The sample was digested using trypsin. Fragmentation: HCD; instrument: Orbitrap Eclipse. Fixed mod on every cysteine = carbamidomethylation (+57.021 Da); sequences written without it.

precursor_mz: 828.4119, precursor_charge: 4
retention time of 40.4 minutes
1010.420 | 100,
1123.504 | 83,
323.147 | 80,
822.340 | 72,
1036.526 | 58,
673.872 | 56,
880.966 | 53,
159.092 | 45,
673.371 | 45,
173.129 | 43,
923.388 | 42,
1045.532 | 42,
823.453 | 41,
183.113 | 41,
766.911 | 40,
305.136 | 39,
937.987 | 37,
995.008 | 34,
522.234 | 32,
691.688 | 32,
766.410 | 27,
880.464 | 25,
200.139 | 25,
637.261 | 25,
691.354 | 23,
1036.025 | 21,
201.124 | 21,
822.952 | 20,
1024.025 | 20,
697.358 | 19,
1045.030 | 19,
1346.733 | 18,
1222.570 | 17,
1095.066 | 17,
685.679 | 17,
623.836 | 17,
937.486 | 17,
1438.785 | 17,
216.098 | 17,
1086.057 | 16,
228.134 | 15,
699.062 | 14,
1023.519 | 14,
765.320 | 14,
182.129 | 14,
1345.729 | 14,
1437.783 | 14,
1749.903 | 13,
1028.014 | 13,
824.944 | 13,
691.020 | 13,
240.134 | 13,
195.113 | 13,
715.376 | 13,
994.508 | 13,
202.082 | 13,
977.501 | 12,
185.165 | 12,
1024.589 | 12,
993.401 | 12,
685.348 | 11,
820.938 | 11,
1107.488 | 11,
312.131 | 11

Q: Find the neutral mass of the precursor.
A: From (m/z − 1.00728) × 4 we get 3309.618 Da.

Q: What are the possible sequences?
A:
#1 NAHPQSQITRLVWLDNNTVISTGQDCNTK - secure

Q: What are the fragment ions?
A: {"522.23": "y4", "637.26": "y5 +D", "765.32": "y6 +Q", "822.34": "y7 +G", "923.39": "y8 +T", "1010.42": "y9 +S", "1123.50": "y10 +I", "1222.57": "y11 +V", "323.15": "b3 +NAH", "623.84": "b11^2", "1345.73": "b12 +V", "673.37": "b12^2", "766.41": "b13^2 +W", "822.95": "b14^2 +L", "880.46": "b15^2 +D", "937.49": "b16^2 +N", "994.51": "b17^2 +N", "1045.03": "b18^2 +T", "993.40": "y9-NH3", "305.14": "b3-H2O", "1036.03": "b18-H2O^2", "1036.53": "b18-NH3^2", "1086.06": "b19-NH3^2", "173.13": "TV-CO internal", "183.11": "TV-H2O internal", "201.12": "TV internal", "216.10": "QS internal", "159.09": "immonium W", "673.87": "b12^2 13C", "766.91": "b13^2 13C", "880.97": "b15^2 13C", "937.99": "b16^2 13C", "1045.53": "b18^2 13C", "1346.73": "b12 13C"}

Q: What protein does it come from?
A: Actin-interacting protein 1 (flr, Q9VU68), residues 573 to 601 (shared; other genes: 1).

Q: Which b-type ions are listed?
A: b3, b11, b12, b13, b14, b15, b16, b17 and b18.

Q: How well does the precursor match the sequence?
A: The deviation from the calculated m/z of 828.4113 is +0.7 ppm.